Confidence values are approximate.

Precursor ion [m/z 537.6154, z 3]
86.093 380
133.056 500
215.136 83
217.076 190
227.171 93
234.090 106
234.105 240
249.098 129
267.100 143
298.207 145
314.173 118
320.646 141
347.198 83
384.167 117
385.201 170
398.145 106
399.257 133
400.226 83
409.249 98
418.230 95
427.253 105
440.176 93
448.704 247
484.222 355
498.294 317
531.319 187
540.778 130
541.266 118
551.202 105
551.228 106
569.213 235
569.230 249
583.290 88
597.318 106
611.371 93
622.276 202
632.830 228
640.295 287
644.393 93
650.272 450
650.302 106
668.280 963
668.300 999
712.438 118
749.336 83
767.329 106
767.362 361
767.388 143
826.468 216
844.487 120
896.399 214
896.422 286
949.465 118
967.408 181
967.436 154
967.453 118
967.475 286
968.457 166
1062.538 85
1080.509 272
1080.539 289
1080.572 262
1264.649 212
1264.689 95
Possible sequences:
1. EHMGNVVEALIALTN (99%)
Modified residues: none
Formula: C69H115N19O23S
Calculated monoisotopic mass: 1609.8134 Da
Bond coverage: 10 of 14
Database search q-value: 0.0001
Protein: Huntingtin-interacting protein K (HYPK, Q9NX55)
Location: 107-121
Observed mass: 1609.824 Da
Residues whose order the peaks leave open: E1-M3, G4-N5, T14-N15
Peak assignments:
86.093 380 none
133.056 500 none
215.136 83 none
217.076 190 none
227.171 93 none
234.090 106 none
234.105 240 y(2)
249.098 129 b(2)-H2O
267.100 143 none
298.207 145 none
314.173 118 EAL internal
320.646 141 none
347.198 83 y(3)
384.167 117 none
385.201 170 none
398.145 106 b(3)
399.257 133 none
400.226 83 y(4)-H2O
409.249 98 none
418.230 95 y(4)
427.253 105 none
440.176 93 HMGN internal
448.704 247 b(8)^2
484.222 355 b(9)^2
498.294 317 none
531.319 187 y(5)
540.778 130 none
541.266 118 none
551.202 105 b(5)-H2O
551.228 106 none
569.213 235 b(5)
569.230 249 none
583.290 88 none
597.318 106 b(11)^2
611.371 93 none
622.276 202 none
632.830 228 b(12)^2
640.295 287 a(6)
644.393 93 y(6)
650.272 450 b(6)-H2O
650.302 106 none
668.280 963 b(6)
668.300 999 none
712.438 118 none
749.336 83 b(7)-H2O
767.329 106 none
767.362 361 b(7)
767.388 143 none
826.468 216 y(8)-H2O
844.487 120 y(8)
896.399 214 b(8)
896.422 286 none
949.465 118 none
967.408 181 none
967.436 154 b(9)
967.453 118 none
967.475 286 none
968.457 166 none
1062.538 85 none
1080.509 272 b(10)
1080.539 289 none
1080.572 262 none
1264.649 212 b(12)
1264.689 95 none

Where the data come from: The biological material was derived from Homo sapiens. Deep proteome profiling of a human induced pluripotent stem cell line by single-shot LC-MS/MS on a two-meter monolithic silica C18 capillary column without prefractionation. there are no experimental groups. Sample details: strain: 414C2 induced pluripotent stem cell line; material: cells. Digestion of the proteins employed trypsin. Recorded on TripleTOF 5600.